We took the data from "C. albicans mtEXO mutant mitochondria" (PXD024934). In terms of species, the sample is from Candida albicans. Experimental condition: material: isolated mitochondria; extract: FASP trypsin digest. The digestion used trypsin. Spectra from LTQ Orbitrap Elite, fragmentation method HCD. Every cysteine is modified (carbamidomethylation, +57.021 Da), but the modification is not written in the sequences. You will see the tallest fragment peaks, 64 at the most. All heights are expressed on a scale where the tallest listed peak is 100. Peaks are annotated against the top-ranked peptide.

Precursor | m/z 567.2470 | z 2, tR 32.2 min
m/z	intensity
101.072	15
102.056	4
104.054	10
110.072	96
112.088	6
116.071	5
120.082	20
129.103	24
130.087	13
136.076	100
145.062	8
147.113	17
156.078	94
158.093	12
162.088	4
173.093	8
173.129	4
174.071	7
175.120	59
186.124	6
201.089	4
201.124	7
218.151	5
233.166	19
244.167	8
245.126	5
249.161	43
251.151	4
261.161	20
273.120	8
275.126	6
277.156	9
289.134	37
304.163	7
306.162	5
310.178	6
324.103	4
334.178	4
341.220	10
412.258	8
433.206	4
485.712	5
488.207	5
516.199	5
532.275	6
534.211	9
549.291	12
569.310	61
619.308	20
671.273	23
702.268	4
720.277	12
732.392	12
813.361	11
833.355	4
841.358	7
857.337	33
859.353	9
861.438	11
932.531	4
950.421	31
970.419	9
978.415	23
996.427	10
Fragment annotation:
156.078 → y1+ +H
857.337 → y8+
970.419 → y9+ +L
485.712 → y9++
277.156 → b2+ +YL
334.178 → b3+ +G
841.358 → b8+
978.415 → b9+ +H
275.126 → y2-H2O+
249.161 → a2+
813.361 → a8+
950.421 → a9+
104.054 → imm M
110.072 → imm H
136.076 → imm Y
Suggested sequence: YLGEPGMAHH and a sodium ion in place of a proton (+21.982 Da), position not fixed by the fragments
Chance of being right: 0.90
Organism: Candida albicans; Precursor neutral mass: 1132.479 Da